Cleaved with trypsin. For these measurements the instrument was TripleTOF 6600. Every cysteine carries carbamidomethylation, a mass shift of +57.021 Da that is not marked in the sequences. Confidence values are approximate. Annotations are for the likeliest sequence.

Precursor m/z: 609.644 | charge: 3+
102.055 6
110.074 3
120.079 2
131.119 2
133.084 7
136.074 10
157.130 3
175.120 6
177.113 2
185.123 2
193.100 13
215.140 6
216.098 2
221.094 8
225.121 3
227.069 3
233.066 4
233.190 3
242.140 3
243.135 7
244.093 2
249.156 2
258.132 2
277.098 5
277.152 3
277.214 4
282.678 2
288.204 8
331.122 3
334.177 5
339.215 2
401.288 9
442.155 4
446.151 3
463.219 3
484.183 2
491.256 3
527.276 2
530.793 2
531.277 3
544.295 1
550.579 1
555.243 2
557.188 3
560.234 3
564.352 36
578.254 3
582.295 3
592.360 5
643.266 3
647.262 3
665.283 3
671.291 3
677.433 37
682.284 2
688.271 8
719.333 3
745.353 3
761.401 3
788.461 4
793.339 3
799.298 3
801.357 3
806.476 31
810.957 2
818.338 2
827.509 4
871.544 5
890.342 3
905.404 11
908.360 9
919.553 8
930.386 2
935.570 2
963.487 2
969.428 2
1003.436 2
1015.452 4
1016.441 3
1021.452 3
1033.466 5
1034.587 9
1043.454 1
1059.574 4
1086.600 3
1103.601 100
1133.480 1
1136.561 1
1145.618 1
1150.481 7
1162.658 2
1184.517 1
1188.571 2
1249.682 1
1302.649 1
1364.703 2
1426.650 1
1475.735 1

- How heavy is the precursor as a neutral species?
  1825.910 Da. Working: subtract the proton mass 1.00728 from the m/z, then multiply by 3.

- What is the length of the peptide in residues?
  Length: 15 residues.

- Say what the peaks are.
  175.120 (y1 +R), 288.204 (y2 +I), 401.288 (y3 +L), 564.352 (y4 +Y), 282.678 (y4^2), 677.433 (y5 +I), 339.215 (y5^2), 806.476 (y6 +E), 919.553 (y7 +L), 1034.587 (y8 +D), 1162.658 (y9 +Q), 1249.682 (y10 +S), 1364.703 (y11 +D), 221.094 (b2 +GY), 334.177 (b3 +I), 463.219 (b4 +E), 578.254 (b5 +D), 665.283 (b6 +S), 793.339 (b7 +Q), 908.360 (b8 +D), 1021.452 (b9 +L), 1150.481 (b10 +E), 1426.650 (b12 +IY), 788.461 (y6-H2O), 1145.618 (y9-NH3), 1475.735 (y12-H2O), 560.234 (b5-H2O), 647.262 (b6-H2O), 890.342 (b8-H2O), 1003.436 (b9-H2O), 1133.480 (b10-NH3), 193.100 (a2), 215.140 (internal IE-CO), 216.098 (internal SQ), 243.135 (internal IE), 244.093 (internal QD), 446.151 (internal DSQD), 102.055 (E immonium), 136.074 (Y immonium)

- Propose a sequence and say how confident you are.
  {"GYIEDSQDLEIYLIR": "confident"}